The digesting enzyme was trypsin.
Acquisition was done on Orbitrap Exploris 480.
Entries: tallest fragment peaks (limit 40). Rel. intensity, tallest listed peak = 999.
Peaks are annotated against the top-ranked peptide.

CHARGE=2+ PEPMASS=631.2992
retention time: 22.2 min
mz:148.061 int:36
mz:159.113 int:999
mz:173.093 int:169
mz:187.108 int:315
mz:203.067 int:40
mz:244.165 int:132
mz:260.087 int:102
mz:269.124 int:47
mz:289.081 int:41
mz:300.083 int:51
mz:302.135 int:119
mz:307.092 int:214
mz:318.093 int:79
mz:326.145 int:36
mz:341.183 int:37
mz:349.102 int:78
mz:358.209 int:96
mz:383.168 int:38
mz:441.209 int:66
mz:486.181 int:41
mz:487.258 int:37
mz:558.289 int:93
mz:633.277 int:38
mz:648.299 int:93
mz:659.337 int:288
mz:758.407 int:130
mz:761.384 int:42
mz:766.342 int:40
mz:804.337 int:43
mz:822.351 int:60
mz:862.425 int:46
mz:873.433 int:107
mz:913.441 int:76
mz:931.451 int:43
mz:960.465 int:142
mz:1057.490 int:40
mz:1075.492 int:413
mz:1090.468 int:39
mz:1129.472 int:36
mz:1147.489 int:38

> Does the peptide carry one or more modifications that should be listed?
No modification to report.

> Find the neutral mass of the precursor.
1260.584 Da, i.e. (m/z − 1.00728) × 2.

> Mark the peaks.
159.113 a2
173.093 internal TA
187.108 b2
203.067 internal DS
244.165 y2
300.083 internal DSD-H2O
302.135 b3
318.093 internal DSD
341.183 y3-NH3
358.209 y3
486.181 b5-H2O
558.289 y5
659.337 y6
758.407 y7
873.433 y8
960.465 y9
1057.490 y10-H2O
1075.492 y10

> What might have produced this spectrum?
SVDSDVTAENPK (very high, 99%)